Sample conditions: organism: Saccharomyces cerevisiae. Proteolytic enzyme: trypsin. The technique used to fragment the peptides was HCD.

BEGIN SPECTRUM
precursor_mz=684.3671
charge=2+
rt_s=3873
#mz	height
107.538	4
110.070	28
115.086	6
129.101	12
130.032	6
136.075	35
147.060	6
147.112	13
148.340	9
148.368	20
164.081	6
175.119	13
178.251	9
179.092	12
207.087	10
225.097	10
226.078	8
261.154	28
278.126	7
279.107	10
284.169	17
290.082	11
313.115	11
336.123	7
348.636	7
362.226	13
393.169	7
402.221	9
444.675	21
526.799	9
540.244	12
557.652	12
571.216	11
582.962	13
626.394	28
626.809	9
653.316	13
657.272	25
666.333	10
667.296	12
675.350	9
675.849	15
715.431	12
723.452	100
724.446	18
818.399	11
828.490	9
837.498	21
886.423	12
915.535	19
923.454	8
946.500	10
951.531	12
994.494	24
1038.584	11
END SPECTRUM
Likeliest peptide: SLDHSIAQAAINK, very high, 99%
Mods: none
Monoisotopic mass: 1366.7205 Da
Precursor error: -0.6 ppm
Cleavages seen: 8 of 12
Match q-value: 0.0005
Measured neutral mass: 1366.720 Da
Marked peaks: 110.070: immonium H; 129.101: y1-H2O; 147.112: y1; 261.154: y2; 526.799: y10(2+); 540.244: b5; 653.316: b6; 675.350: precursor-H2O(2+); 675.849: precursor-NH3(2+); 828.490: y8; 915.535: y9; 923.454: b9; 994.494: b10